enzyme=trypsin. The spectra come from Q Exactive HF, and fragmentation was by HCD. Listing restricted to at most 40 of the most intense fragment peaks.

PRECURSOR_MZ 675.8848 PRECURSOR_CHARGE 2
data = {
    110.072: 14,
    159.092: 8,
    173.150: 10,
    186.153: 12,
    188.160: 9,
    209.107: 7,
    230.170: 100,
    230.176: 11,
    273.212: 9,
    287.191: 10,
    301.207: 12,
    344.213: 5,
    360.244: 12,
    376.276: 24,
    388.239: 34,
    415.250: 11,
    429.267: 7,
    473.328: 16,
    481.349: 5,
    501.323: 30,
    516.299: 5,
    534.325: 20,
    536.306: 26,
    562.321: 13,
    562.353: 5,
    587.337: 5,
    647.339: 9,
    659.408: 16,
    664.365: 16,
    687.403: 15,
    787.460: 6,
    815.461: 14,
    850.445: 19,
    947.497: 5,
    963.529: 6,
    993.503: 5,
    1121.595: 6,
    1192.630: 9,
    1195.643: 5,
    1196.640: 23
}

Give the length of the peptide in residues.
A total of 7 residues.

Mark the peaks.
- y1 +K(tmt), 376.276
- y2 +C(cam), 536.306
- y3 +Q, 664.365
- y4 +W, 850.445
- y5 +L, 963.529
- b1 +(tmt)-G, 287.191
- b2 +T, 388.239
- b3 +L, 501.323
- b4 +W, 687.403
- b5 +Q, 815.461
- y3-NH3, 647.339
- a2, 360.244
- a3, 473.328
- a4, 659.408
- Imm-W, 159.092
- intact tag, 230.170

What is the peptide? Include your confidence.
1) (tmt)-GTLWQC(cam)K(tmt) (prob. 0.99)

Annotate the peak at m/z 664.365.
m/z 664.365 is identified as y3, representing the last 3 residues (QCK), charge 1+.

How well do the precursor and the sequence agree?
Error +1.4 ppm vs. calculated m/z 675.8838.